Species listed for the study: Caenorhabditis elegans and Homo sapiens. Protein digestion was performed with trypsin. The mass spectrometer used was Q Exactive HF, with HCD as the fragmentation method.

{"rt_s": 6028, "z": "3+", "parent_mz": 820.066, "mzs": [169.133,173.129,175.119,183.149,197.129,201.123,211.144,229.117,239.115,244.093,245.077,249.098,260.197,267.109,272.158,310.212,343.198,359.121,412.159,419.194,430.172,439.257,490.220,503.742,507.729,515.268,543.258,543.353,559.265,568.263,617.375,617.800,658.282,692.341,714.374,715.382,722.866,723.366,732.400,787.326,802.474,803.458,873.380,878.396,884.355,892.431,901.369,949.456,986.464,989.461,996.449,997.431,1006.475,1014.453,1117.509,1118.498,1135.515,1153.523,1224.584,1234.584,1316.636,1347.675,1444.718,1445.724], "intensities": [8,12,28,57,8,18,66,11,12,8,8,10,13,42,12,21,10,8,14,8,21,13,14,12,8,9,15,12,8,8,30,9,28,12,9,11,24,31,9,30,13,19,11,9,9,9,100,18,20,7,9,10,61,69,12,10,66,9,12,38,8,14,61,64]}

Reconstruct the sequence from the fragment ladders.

Given a precursor m/z of 820.066 and a charge of 3+, the neutral mass equals 2457.176 Da.

y ladder from the C-terminus, baseline water + proton = 19.018:
y? 617.375: +598.357 = an unresolved gap
y? 732.400: +115.025 = D
y? 892.431: +160.031 = C(+57.02)
y? 949.456: +57.025 = G
y? 1006.475: +57.019 = G
y? 1135.515: +129.040 = E
y? 1234.584: +99.069 = V
y? 1347.675: +113.091 = L/I
y? 1444.718: +97.043 = P
Delta (MH+ - last y): 1013.47 = an unresolved gap

Stepping through the b ions from the N-terminus, beginning from a proton (1.007):
b2 267.109: +266.102 = a gap consistent with E + H
b3 430.172: +163.063 = Y
b4 543.258: +113.086 = L/I
b5 658.282: +115.024 = D
b6 787.326: +129.044 = E
b7 901.369: +114.043 = N
b8 1014.453: +113.084 = L/I
b10 1224.584: +210.131 = a gap consistent with L/I + P

From these steps alone: {266.102}YLDENLPLVEGGC(cam)D{598.357}. Each L may be isoleucine.

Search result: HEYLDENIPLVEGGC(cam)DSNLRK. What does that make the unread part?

HE accounts for the 266.102 gap (calc. 266.102).
SNLRK accounts for the 598.357 gap (calc. 598.355).
Total: 2457.159 Da calculated, 2457.176 Da from the precursor.

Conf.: 99%
Labelled peaks:
183.149,int IP-CO
201.123,int LD-CO
211.144,int IP
229.117,int LD
239.115,a2
244.093,int EN
245.077,int DE
249.098,b2-H2O
267.109,b2
310.212,int PLV
359.121,int DEN
412.159,b3-H2O
430.172,b3
439.257,int PLVE
503.742,y9++
507.729,b8++
543.258,b4
568.263,y10++
617.375,y5
617.800,y11++
658.282,b5
715.382,y6-NH3
722.866,y13++
723.366,y13++ 13C
732.400,y6
787.326,b6
873.380,a7
892.431,y7
901.369,b7
949.456,y8
986.464,a8
996.449,b8-H2O
997.431,b8-NH3
1006.475,y9
1014.453,b8
1117.509,y10-H2O
1118.498,y10-NH3
1135.515,y10
1224.584,b10
1234.584,y11
1347.675,y12
1444.718,y13
1445.724,y13 13C